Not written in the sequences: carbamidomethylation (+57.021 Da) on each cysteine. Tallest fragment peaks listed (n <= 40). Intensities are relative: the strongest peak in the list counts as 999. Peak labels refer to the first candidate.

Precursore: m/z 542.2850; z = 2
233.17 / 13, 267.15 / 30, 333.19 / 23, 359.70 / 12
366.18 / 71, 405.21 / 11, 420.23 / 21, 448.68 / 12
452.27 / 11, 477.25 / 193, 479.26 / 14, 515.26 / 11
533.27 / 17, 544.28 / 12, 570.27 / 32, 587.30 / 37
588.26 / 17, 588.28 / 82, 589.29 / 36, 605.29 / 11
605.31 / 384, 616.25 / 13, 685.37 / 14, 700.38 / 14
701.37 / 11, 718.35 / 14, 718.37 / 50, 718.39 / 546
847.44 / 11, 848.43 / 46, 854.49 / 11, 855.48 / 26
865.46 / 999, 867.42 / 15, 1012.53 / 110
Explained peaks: y2 +WK 333.19; y3 +S 420.23; y4 +G 477.25; y5 +Q 605.31; y6 +L 718.39; y6 2+ 359.70; y7 +F 865.46; y8 +F 1012.53; b3 +AFF 366.18; b4 +L 479.26; y5-H2O 587.30; y5-NH3 588.28; y6-H2O 700.38; y6-NH3 701.37; y7-H2O 847.44; y7-NH3 848.43; precursor-H2O 2+ 533.27
Interpretation: AFFLQGSWK [0.99]
Molecular formula: C54H74N12O12 | Precursor mass error: +0.5 ppm | Bonds covered: 7 of 8 | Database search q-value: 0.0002 | Stretches of unproven order: W8-K9

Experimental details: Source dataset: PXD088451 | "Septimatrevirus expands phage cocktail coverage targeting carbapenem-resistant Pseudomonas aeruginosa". The sample was digested using trypsin. Acquisition instrument: timsTOF HT.